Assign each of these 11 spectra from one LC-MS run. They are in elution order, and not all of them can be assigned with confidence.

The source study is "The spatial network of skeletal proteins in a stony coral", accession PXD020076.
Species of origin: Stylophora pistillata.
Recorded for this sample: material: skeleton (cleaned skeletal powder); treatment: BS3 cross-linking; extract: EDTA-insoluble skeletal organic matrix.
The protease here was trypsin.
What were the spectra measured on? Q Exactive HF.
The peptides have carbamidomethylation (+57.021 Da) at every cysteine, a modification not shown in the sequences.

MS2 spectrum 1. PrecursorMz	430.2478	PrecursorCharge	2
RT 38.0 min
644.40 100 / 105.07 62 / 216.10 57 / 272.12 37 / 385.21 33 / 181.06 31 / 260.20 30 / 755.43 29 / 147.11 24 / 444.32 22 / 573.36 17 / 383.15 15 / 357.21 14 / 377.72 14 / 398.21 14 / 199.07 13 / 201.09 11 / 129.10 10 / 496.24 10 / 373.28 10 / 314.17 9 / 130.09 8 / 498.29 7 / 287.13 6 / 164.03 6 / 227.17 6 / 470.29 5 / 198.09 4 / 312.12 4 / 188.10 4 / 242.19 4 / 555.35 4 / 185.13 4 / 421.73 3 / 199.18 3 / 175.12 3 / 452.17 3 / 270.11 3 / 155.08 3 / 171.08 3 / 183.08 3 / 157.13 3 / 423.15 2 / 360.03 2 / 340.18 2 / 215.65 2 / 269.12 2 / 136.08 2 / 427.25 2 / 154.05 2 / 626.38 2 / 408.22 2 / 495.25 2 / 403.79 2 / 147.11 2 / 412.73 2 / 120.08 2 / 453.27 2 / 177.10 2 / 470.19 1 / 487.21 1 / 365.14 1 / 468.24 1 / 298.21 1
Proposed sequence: SQAEALIK
Est. probability: 0.98
Formula: C37H66N10O13; Calculated mass: 858.4811 Da; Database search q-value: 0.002; Protein: Otoancorin (Otoa, A0A2B4SUC9); Protein positions: 822-829; Order taken from the database: S1-Q2
Annotation: y1-H2O 129.10; y1-NH3 130.09; y1 147.11; AL-CO internal 157.13; AE-H2O internal 183.08; AL internal 185.13; a2 188.10; b2-H2O 198.09; b2-NH3 199.07; LI-CO internal 199.18; AE internal 201.09; b2 216.10; LI internal 227.17; y2-H2O 242.19; y2 260.20; b3-H2O 269.12; b3-NH3 270.11; AEA internal 272.12; b3 287.13; ALI internal 298.21; EAL internal 314.17; y3 373.28; y7-H2O(2+) 377.72; AEAL internal 385.21; p-NH3(2+) 421.73; EALI internal 427.25; y4 444.32; b5-NH3 470.19; b5 487.21; y5-H2O 555.35; y5 573.36; y6-H2O 626.38; y6 644.40; y7-NH3 755.43

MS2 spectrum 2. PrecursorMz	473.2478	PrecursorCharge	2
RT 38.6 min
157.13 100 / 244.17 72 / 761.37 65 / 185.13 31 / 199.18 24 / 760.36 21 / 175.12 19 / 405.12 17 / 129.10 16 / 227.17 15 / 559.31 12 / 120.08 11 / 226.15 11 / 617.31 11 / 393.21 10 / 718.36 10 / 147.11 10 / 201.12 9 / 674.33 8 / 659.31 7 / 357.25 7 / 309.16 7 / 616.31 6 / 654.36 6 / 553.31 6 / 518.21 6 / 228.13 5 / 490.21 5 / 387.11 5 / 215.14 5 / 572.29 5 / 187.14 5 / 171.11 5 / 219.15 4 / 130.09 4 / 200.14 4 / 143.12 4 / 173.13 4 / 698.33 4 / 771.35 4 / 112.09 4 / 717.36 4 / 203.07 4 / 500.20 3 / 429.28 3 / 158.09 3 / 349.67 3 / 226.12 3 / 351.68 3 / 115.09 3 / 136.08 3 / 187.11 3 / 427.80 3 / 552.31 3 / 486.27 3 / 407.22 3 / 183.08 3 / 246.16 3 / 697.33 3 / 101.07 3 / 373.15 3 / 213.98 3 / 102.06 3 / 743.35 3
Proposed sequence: ALSDSEVPK
Est. probability: 0.90
Formula: C40H68N10O16; Calculated mass: 944.4815 Da; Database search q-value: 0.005; Protein: Oxidation resistance protein 1 (OXR1, A0A2B4RI55); Protein positions: 615-623; Order taken from the database: A1-L2, S5-V7
Annotation: Imm-E 102.06; y1-H2O 129.10; y1-NH3 130.09; y1 147.11; a2 157.13; LS-CO internal 173.13; b2 185.13; LS internal 201.12; SD internal 203.07; y2-H2O 226.15; y2 244.17; y5 559.31; y6 674.33; y7-H2O 743.35; y7 761.37

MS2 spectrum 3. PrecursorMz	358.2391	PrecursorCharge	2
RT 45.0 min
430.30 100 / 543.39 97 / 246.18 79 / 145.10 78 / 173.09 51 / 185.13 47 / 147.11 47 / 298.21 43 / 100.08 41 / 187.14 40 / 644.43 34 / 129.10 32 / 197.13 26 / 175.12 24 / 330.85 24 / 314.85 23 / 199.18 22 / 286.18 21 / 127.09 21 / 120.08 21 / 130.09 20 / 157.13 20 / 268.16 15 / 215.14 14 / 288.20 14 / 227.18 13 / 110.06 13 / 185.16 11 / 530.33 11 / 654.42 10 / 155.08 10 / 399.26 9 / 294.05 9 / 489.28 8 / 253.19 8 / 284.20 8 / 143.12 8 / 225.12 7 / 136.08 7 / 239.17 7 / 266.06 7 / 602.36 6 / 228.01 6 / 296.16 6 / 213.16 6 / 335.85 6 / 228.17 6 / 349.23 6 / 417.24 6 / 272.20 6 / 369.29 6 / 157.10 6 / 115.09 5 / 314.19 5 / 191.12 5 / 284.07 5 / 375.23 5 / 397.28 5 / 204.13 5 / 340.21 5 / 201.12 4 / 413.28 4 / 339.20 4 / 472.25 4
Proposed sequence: no peptide assigned

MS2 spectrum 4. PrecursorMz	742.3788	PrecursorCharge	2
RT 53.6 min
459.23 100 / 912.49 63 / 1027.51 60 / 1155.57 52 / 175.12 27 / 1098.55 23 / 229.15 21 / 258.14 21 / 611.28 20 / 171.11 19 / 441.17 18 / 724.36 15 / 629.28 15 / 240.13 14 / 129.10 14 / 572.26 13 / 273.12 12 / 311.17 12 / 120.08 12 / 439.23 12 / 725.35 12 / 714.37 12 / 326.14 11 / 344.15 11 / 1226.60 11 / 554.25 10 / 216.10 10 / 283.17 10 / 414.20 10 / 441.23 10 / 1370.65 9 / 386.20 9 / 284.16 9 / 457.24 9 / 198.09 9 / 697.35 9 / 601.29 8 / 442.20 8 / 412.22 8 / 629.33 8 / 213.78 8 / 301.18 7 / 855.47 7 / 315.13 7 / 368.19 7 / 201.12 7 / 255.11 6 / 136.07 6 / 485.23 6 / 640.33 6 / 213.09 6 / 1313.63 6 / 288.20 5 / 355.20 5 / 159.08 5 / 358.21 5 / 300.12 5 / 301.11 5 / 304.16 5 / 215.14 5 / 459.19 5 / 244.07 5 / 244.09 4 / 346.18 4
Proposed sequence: no peptide assigned

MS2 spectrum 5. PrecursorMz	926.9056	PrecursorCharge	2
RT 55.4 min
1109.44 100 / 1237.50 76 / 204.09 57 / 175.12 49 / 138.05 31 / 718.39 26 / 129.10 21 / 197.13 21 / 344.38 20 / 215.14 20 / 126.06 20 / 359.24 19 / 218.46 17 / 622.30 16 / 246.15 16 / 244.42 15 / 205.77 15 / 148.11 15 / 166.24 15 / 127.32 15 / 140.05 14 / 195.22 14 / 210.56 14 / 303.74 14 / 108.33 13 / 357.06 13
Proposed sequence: not identified

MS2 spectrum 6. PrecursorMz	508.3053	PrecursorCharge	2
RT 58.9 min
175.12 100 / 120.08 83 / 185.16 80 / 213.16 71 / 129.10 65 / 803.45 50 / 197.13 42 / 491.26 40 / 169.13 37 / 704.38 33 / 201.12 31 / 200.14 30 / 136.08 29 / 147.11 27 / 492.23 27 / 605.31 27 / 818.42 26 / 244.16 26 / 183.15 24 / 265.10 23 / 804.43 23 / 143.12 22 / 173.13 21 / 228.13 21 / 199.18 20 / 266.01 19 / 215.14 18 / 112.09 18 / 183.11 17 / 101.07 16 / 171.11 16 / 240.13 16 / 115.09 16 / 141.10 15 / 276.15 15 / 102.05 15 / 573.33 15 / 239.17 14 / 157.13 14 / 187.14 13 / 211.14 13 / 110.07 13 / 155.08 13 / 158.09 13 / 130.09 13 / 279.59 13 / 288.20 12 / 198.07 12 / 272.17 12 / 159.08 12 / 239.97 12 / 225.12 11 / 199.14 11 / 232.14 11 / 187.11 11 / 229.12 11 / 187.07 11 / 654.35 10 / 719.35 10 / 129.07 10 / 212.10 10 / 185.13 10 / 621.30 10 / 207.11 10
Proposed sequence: VLVVITDEK
Est. probability: 0.95
Formula: C46H82N10O15; Calculated mass: 1014.5961 Da; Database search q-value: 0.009; Protein: Collagen alpha-4(VI) chain (Col6a4, A0A2B4S7W0); Protein positions: 8648-8656; Order taken from the database: V1-L2, T6-D7
Annotation: Imm-E 102.05; y1-H2O 129.10; y1-NH3 130.09; y1 147.11; a2 185.16; b2 213.16; y2 276.15; y4 492.23; y5 605.31; y6 704.38; y7 803.45

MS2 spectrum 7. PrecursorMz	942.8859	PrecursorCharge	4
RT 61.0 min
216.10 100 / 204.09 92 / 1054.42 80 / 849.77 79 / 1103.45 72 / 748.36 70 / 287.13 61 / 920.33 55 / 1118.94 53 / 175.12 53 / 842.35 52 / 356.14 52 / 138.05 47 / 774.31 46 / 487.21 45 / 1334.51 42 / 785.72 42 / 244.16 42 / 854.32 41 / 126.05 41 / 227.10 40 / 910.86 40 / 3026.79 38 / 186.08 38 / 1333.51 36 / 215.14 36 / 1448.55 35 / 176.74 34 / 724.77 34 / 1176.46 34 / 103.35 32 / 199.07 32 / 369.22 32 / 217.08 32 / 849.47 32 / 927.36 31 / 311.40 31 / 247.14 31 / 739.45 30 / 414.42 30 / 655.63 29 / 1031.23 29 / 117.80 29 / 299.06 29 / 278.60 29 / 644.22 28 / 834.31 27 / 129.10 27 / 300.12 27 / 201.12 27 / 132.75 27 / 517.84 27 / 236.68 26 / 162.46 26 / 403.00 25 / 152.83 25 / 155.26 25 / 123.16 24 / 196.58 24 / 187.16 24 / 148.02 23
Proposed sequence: no confident match

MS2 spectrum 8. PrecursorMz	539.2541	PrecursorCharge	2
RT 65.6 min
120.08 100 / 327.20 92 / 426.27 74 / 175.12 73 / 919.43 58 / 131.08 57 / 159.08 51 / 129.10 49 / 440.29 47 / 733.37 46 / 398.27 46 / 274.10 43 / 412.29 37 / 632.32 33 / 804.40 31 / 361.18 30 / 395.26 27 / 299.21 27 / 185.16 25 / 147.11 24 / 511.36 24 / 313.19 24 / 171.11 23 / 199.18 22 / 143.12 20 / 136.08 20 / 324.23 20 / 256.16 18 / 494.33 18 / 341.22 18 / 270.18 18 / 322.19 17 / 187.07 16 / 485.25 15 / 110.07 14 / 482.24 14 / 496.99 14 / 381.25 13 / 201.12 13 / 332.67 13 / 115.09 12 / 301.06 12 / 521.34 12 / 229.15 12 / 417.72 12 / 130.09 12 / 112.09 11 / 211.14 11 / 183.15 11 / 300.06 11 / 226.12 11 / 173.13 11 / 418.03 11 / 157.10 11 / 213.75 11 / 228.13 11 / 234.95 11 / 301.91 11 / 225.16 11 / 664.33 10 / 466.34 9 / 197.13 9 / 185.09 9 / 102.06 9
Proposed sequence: SADATFYFR
Est. probability: 0.98
Formula: C50H68N12O15; Calculated mass: 1076.4927 Da; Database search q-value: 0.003; Protein: Apolipophorin (2, A0A2B4SDY5); Protein positions: 2172-2180; Order taken from the database: S1-A2
Annotation: Imm-R-NH3 112.09; Imm-F 120.08; a2 131.08; Imm-Y 136.08; b2 159.08; y1 175.12; b3 274.10; y2 322.19; y3 485.25; y4 632.32; y5 733.37; y6 804.40; y7 919.43

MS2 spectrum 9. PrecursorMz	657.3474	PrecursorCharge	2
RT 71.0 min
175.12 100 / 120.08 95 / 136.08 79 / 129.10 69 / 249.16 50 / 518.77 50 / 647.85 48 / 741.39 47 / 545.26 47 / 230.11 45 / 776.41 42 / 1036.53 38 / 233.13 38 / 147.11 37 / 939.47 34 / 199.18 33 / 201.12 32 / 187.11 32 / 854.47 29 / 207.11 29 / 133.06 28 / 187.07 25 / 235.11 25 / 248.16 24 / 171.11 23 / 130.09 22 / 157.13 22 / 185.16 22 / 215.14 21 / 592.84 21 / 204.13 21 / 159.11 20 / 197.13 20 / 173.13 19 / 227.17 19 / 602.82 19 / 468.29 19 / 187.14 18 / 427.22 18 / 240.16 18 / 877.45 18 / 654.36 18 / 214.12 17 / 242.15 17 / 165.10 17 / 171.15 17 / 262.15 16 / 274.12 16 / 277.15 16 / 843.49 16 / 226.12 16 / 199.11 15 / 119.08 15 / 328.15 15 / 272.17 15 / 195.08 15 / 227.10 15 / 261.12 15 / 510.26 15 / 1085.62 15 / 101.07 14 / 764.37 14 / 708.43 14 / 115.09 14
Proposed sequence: SVLCLSGEPVPR
Est. probability: 0.90
Formula: C56H96N16O18S; Calculated mass: 1312.6809 Da; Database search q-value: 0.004; Protein: A disintegrin and metalloproteinase with thrombospondin motifs 9 (ADAMTS9, A0A2B4S2H9); Protein positions: 464-475; Order taken from the database: S1-V2, L3-C4, G7-E8, P9-V10
Annotation: a2 159.11; y1 175.12; b2 187.11; y2 272.17; y4 468.29; y6 654.36; y7 741.39; y8 854.47

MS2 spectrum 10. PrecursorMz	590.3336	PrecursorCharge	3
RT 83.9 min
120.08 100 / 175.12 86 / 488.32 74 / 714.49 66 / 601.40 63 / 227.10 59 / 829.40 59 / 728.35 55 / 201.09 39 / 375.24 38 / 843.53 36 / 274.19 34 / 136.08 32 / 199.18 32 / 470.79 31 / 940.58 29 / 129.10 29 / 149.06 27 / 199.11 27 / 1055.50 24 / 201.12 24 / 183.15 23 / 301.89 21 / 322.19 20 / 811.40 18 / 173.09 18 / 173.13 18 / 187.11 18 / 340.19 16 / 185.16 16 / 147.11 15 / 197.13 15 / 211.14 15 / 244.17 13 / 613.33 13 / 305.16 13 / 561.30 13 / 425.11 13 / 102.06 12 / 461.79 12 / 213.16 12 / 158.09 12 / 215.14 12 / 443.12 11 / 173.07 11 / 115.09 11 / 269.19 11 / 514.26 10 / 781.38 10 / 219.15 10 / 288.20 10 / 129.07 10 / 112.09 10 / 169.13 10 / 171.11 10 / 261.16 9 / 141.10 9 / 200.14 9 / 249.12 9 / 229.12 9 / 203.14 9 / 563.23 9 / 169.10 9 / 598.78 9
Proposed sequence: not identified

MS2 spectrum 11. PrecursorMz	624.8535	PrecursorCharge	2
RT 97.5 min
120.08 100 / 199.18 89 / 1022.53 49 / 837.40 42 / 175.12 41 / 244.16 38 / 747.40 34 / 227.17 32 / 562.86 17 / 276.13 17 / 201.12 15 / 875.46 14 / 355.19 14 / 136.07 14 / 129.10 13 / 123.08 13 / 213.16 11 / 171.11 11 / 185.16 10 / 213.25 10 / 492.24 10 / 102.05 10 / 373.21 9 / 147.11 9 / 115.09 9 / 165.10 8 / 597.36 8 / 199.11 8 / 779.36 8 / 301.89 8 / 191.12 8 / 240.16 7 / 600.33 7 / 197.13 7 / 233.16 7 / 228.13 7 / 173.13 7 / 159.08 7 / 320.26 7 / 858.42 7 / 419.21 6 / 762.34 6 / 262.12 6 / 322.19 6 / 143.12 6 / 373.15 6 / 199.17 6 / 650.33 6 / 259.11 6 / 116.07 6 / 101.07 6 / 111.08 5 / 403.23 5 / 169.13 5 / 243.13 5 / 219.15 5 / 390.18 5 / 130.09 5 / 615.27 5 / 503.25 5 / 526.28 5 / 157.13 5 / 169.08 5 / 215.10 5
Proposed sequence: LIFQFNIEPK
Est. probability: 0.98
Formula: C61H93N13O15; Calculated mass: 1247.6914 Da; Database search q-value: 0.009; Protein: Inhibin beta B chain (INHBB, A0A2B4SDZ5); Protein positions: 193-202; Order taken from the database: N6-I7
Annotation: Imm-Q 101.07; Imm-E 102.05; Imm-F 120.08; y1-H2O 129.10; y1-NH3 130.09; y1 147.11; a2 199.18; b2 227.17; NI internal 228.13; IE internal 243.13; y2 244.16; FN internal 262.12; FQ internal 276.13; y3-H2O 355.19; y3 373.21; QFN internal 390.18; y8-NH3(2+) 503.25; y5 600.33; y6 747.40; y7-NH3 858.42; y7 875.46; y8 1022.53